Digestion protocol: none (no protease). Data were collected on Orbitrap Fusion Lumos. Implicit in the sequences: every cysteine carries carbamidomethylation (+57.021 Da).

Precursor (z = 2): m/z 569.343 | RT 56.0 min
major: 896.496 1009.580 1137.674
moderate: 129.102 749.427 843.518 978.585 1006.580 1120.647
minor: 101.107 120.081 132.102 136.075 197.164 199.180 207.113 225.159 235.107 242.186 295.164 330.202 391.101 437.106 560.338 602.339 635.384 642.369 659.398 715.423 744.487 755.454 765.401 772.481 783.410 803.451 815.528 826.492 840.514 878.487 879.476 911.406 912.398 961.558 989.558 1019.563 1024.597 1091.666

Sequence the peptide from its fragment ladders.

The precursor sits at m/z 569.343 with charge 2+, so the neutral mass is 1136.671 Da.

The y-ion series, read from the C-terminus, with a start of 19.018 (water plus a proton):
y1 132.102: +113.084 = L/I
y2 295.164: +163.062 = Y
y 635.384: +340.220 = a gap of unknown composition
y 749.427: +114.043 = N
y 896.496: +147.069 = F
y 1009.580: +113.084 = L/I
What is left from the last y ion to MH+: 128.10 = K

From the N-terminus, the b series, with one proton (1.007) as its origin:
b2 242.186: +241.179 = possibly K + L/I
b 659.398: +417.212 = a gap of unknown composition
b 772.481: +113.083 = L/I
b 843.518: +71.037 = A
b 1006.580: +163.062 = Y
From the last b ion up to MH+ less water: 113.09 = L/I

Across the two ladders, b 659.398 to the complement of y 635.384: 156.10 = R

The match is the peptide KLFNRIAYL. Its calculated mass is 1136.671 Da. The ladders do not distinguish L from I.

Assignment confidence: very strong
Peak labels:
| m/z | ion |
|---|---|
| 101.107 | a1+ |
| 120.081 | immonium F |
| 132.102 | y1+ |
| 136.075 | immonium Y |
| 207.113 | int AY-CO |
| 225.159 | b2-NH3+ |
| 235.107 | int AY |
| 242.186 | b2+ |
| 295.164 | y2+ |
| 330.202 | b5++ |
| 560.338 | precursor-H2O++ |
| 635.384 | y5+ |
| 642.369 | b5-NH3+ |
| 659.398 | b5+ |
| 744.487 | a6+ |
| 749.427 | y6+ |
| 755.454 | b6-NH3+ |
| 772.481 | b6+ |
| 815.528 | a7+ |
| 826.492 | b7-NH3+ |
| 843.518 | b7+ |
| 879.476 | y7-NH3+ |
| 896.496 | y7+ |
| 978.585 | a8+ |
| 989.558 | b8-NH3+ |
| 1006.580 | b8+ |
| 1009.580 | y8+ |
| 1137.674 | precursor+ |